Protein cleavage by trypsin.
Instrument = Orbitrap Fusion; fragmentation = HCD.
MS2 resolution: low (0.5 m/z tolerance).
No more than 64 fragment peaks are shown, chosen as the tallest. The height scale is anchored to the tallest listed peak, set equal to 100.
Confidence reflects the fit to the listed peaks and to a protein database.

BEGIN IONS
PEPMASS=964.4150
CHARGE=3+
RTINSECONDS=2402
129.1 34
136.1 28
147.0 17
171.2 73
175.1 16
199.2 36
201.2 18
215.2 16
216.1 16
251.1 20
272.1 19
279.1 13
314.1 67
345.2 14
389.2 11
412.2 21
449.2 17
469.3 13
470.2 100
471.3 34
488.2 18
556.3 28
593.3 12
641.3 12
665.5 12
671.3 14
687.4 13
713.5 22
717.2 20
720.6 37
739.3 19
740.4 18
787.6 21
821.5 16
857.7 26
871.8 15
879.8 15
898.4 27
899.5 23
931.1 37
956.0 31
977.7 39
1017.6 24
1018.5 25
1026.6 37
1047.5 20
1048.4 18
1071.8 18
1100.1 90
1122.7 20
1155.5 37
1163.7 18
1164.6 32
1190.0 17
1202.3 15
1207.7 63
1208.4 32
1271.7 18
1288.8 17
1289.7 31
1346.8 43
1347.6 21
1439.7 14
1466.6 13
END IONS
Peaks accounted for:
129.1: y1-H2O
136.1: Imm-Y
147.0: y1
171.2: a2
199.2: b2
201.2: y2-NH3
314.1: b3
412.2: y4
449.2: a4
469.3: y5
556.3: y6
671.3: y7
739.3: y14++
931.1: y25+++
1017.6: y19-H2O++
1026.6: y19++
1047.5: y10
1100.1: y20++
1207.7: y22++
1288.8: b23++ or y23++
1346.8: y24++
1466.6: b13-H2O
Top hit: VVDYSQFQESDDADEDYGRDSGPPAK selected as M+1 (highly likely)
Formula: C122H176N32O50; Matched intensity: 43%; Cleavages seen: 13 of 25; Neutral mass: 2890.223 Da (M+1 peak); Residues the ladder does not order: S5-Q6, Q8-D12, A13-D16, Y17-R19, P23-A25